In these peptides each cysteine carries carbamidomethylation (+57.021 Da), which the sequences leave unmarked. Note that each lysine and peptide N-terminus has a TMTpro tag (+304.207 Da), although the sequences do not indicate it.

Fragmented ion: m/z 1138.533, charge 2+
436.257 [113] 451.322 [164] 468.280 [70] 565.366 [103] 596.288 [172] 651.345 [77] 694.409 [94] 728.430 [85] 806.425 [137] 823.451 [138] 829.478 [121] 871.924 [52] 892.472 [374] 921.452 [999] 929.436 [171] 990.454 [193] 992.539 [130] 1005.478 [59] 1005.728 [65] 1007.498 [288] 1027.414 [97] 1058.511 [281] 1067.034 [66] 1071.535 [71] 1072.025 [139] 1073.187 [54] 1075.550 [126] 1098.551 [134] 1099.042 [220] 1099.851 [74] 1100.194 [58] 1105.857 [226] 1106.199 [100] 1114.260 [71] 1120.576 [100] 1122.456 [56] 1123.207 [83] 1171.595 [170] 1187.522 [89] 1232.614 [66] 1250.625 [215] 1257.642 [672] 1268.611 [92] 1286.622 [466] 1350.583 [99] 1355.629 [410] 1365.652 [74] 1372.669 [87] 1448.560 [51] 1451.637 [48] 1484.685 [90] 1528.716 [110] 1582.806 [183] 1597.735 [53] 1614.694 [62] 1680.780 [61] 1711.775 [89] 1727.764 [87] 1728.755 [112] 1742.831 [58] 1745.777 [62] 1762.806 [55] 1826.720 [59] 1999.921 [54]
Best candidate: MCPLDHIDS(+79.97)ENEK
Est. probability: 0.99
Modified residues: phosphorylation on S9
Formula: C80[13C]14H153N20[15N]4O34PS2
Cleavages seen: 10 of 12
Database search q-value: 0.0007
Source protein: Malaria antigen (PF3D7_1325400, Q8IE65)
Location: 3310-3322
Protein's organism: Plasmodium falciparum
Precursor neutral mass: 2275.051 Da
Order taken from the database: P3-L4, N11-E12
Peaks accounted for:
436.257 [113] [b1] 451.322 [164] [y1] 468.280 [70] [unknown] 565.366 [103] [unknown] 596.288 [172] [b2] 651.345 [77] [unknown] 694.409 [94] [y3] 728.430 [85] [unknown] 806.425 [137] [b4] 823.451 [138] [y4] 829.478 [121] [unknown] 871.924 [52] [y12-H3PO4(2+)] 892.472 [374] [y5-H3PO4] 921.452 [999] [b5] 929.436 [171] [unknown] 990.454 [193] [y5] 992.539 [130] [unknown] 1005.478 [59] [unknown] 1005.728 [65] [unknown] 1007.498 [288] [y6-H3PO4] 1027.414 [97] [unknown] 1058.511 [281] [b6] 1067.034 [66] [unknown] 1071.535 [71] [unknown] 1072.025 [139] [unknown] 1073.187 [54] [unknown] 1075.550 [126] [unknown] 1098.551 [134] [unknown] 1099.042 [220] [unknown] 1099.851 [74] [unknown] 1100.194 [58] [unknown] 1105.857 [226] [unknown] 1106.199 [100] [unknown] 1114.260 [71] [unknown] 1120.576 [100] [y7-H3PO4] 1122.456 [56] [unknown] 1123.207 [83] [unknown] 1171.595 [170] [b7] 1187.522 [89] [unknown] 1232.614 [66] [unknown] 1250.625 [215] [unknown] 1257.642 [672] [y8-H3PO4] 1268.611 [92] [b8-H2O] 1286.622 [466] [b8] 1350.583 [99] [unknown] 1355.629 [410] [y8] 1365.652 [74] [unknown] 1372.669 [87] [y9-H3PO4] 1448.560 [51] [unknown] 1451.637 [48] [unknown] 1484.685 [90] [b10-H3PO4] 1528.716 [110] [unknown] 1582.806 [183] [y11-H3PO4] 1597.735 [53] [unknown] 1614.694 [62] [unknown] 1680.780 [61] [y11] 1711.775 [89] [unknown] 1727.764 [87] [b12-H3PO4] 1728.755 [112] [b12-H3PO4 iso1] 1742.831 [58] [y12-H3PO4] 1745.777 [62] [unknown] 1762.806 [55] [unknown] 1826.720 [59] [unknown] 1999.921 [54] [unknown]

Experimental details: The sample was obtained from Plasmodium falciparum 3D7. Conditions of this sample: strain: 3D7; material: schizonts; treatment: compound 2 for 2 h then washout for 15 min; extract: phosphopeptides (SMOAC TiO2 and Fe-NTA), high pH reversed-phase fraction; tmt mix: PKG-GFP control, pkg T695A and pkg T695E lines (rapamycin treated), 3 biological x 2 technical replicates; fraction: 4. Enzymatic digestion was performed using trypsin. MS instrument: Orbitrap Eclipse | fragmentation: CID.